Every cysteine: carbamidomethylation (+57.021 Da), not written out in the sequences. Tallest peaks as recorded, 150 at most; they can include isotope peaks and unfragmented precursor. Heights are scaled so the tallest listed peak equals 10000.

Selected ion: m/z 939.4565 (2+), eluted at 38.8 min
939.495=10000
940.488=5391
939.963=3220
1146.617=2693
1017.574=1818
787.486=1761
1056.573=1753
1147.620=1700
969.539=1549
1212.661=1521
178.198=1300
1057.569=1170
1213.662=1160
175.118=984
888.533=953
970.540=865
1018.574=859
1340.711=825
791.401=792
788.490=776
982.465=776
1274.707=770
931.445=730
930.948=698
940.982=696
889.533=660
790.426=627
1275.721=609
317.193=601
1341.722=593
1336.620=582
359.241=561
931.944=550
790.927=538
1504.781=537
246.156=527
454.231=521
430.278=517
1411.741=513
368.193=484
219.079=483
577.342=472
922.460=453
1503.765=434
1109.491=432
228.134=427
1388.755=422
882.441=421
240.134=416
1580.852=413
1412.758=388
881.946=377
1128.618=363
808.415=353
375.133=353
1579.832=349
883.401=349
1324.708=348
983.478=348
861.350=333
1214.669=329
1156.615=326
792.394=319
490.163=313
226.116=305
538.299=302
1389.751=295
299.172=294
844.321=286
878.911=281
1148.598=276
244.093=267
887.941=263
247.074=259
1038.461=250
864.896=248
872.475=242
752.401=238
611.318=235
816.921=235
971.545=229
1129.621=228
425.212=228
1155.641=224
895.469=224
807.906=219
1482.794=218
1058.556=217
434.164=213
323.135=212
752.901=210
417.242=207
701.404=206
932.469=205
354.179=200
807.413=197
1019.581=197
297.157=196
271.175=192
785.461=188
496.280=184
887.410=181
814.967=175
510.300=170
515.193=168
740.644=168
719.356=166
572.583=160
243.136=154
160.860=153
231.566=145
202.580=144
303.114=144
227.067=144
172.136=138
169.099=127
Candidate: DMQDNKEETPLFLAAR - high
Mods: none | Molecular formula: C80H128N22O28S | Mass error: -0.2 ppm | Backbone bonds with an ion: 14 of 15 | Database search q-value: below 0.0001 | Protein match: Neurogenic locus notch homolog protein 2 (NOTCH2, Q04721) | Protein positions: 2004-2019 | Species: Homo sapiens | Measured neutral mass: 1876.898 Da | Order taken from the database: P10-L11
Marked peaks: 175.118 -> y1; 246.156 -> y2; 317.193 -> y3; 430.278 -> y4; 577.342 -> y5; 787.486 -> y7; 888.533 -> y8; 1017.574 -> y9; 1146.617 -> y10; 1274.707 -> y11; 1388.755 -> y12; 1503.765 -> y13; 752.401 -> y13^2+; 881.946 -> y15^2+; 247.074 -> b2; 375.133 -> b3; 490.163 -> b4; 861.350 -> b7; 1128.618 -> y10-H2O; 807.413 -> y14-H2O^2+; 807.906 -> y14-NH3^2+; 844.321 -> b7-NH3; 219.079 -> a2; 930.948 -> precursor-NH3^2+; 752.901 -> y13^2+ isotope; 788.490 -> y7 isotope; 882.441 -> y15^2+ isotope; 889.533 -> y8 isotope; 931.445 -> precursor-NH3^2+ isotope; 931.944 -> precursor-NH3^2+ 2nd isotope; 1018.574 -> y9 isotope; 1019.581 -> y9 2nd isotope; 1129.621 -> y10-H2O isotope; 1147.620 -> y10 isotope; 1275.721 -> y11 isotope; 1389.751 -> y12 isotope; 1504.781 -> y13 isotope

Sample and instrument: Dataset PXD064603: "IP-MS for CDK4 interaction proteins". The sample under study is from Homo sapiens. Sample details: strain: HEK-293T; material: cells; genotype: Flag-CDK4 overexpression; treatment: anti-Flag immunoprecipitation; time: 48 h after transfection; extract: Flag M2-agarose pull-down, SDS-PAGE. Cleaved with trypsin. Fragment spectra were generated by HCD and measured on Orbitrap Fusion Lumos.